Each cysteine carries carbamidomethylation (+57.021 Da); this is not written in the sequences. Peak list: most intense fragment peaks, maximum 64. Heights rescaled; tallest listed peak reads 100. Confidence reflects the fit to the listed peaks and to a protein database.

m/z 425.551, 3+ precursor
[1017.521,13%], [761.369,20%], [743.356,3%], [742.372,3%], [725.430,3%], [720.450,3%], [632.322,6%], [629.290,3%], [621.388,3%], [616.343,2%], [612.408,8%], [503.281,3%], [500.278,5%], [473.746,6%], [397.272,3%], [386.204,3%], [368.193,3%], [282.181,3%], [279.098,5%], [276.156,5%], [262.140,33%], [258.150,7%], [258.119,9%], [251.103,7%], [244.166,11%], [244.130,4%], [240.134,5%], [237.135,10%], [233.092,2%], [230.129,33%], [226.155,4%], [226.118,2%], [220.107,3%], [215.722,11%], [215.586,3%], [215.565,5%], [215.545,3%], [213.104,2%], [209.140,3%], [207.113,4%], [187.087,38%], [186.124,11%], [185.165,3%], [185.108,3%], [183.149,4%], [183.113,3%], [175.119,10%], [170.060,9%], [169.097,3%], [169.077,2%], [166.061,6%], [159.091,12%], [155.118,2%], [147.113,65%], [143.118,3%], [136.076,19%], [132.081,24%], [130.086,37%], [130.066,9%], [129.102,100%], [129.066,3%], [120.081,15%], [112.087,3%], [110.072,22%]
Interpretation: AWAGKEENIEK (confidence 0.98)
Modifications: none
Chemical formula: C56H87N15O19
From protein: Fructose-bisphosphate aldolase (LOC100825584, I1HUD0)
Protein positions: 307-317
Observed mass: 1273.631 Da
Residues whose order the peaks leave open: A1-W2, G4-K5, N8-I9
Fragment assignments:
| m/z | ion |
|---|---|
| 147.11 | y1 |
| 276.16 | y2 |
| 503.28 | y4 |
| 632.32 | y5 |
| 761.37 | y6 |
| 473.75 | y8 2+ |
| 1017.52 | y9 |
| 258.12 | b2 |
| 129.10 | y1-H2O |
| 130.09 | y1-NH3 |
| 130.07 | y2-NH3 2+ |
| 743.36 | y6-H2O |
| 230.13 | a2 |
| 386.20 | internal-AGKE |
| 159.09 | imm(W) |

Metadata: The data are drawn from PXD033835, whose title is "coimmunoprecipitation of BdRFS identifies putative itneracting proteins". Species: Brachypodium distachyon. Recorded for this sample: material: leaf; health: healthy; extract: co-immunoprecipitation eluate, in-gel trypsin digest. Digestion enzyme: trypsin. Spectra were acquired on Q Exactive HF. Where isotope peaks gave a fragment's charge, it was converted to its singly charged m/z.